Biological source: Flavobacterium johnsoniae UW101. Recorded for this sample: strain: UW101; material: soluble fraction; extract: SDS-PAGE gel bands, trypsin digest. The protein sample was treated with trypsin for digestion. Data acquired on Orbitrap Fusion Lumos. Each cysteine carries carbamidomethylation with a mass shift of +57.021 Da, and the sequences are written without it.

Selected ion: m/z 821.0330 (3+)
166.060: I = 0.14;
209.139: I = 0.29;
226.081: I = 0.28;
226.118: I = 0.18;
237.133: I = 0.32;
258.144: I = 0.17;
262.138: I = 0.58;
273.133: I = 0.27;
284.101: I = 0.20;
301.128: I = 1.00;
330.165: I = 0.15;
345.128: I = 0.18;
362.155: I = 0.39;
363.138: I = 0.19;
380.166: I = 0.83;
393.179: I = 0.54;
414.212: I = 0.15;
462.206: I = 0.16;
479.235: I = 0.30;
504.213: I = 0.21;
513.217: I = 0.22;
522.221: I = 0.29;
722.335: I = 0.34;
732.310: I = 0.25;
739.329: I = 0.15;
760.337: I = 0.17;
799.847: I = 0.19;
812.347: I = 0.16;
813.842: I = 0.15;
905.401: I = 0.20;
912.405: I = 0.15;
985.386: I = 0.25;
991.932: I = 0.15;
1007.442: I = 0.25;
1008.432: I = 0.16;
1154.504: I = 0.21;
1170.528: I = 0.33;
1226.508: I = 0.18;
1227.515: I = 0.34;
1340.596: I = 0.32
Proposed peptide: NQHVYHGGNFHGDYISLEMDK
Estimated probability: 0.99
PTMs: none
Chemical formula: C108H153N31O34S
Precursor mass error: -5.9 ppm
Matched intensity: 68%
Bonds covered: 11 of 20
Protein: Histidine ammonia-lyase (Fjoh_1109, A5FKY3)
Position in protein: 328-348
Protein's organism: Flavobacterium johnsoniae
Precursor neutral mass: 2460.077 Da
Annotation:
166.060: I = 0.14 ?;
209.139: I = 0.29 internal HV-28;
226.081: I = 0.28 b2-17;
226.118: I = 0.18 ?;
237.133: I = 0.32 internal HV;
258.144: I = 0.17 ?;
262.138: I = 0.58 y2;
273.133: I = 0.27 internal YH-28;
284.101: I = 0.20 ?;
301.128: I = 1.00 internal YH;
330.165: I = 0.15 internal SLE;
345.128: I = 0.18 ?;
362.155: I = 0.39 b3-18;
363.138: I = 0.19 b3-17;
380.166: I = 0.83 b3;
393.179: I = 0.54 y3;
414.212: I = 0.15 ?;
462.206: I = 0.16 b4-17;
479.235: I = 0.30 b4;
504.213: I = 0.21 y4-18;
513.217: I = 0.22 ?;
522.221: I = 0.29 y4;
722.335: I = 0.34 y6;
732.310: I = 0.25 b13^2;
739.329: I = 0.15 ?;
760.337: I = 0.17 ?;
799.847: I = 0.19 ?;
812.347: I = 0.16 ?;
813.842: I = 0.15 b14^2;
905.401: I = 0.20 ?;
912.405: I = 0.15 ?;
985.386: I = 0.25 ?;
991.932: I = 0.15 y17^2;
1007.442: I = 0.25 b9;
1008.432: I = 0.16 ?;
1154.504: I = 0.21 b10;
1170.528: I = 0.33 y10;
1226.508: I = 0.18 ?;
1227.515: I = 0.34 ?;
1340.596: I = 0.32 ?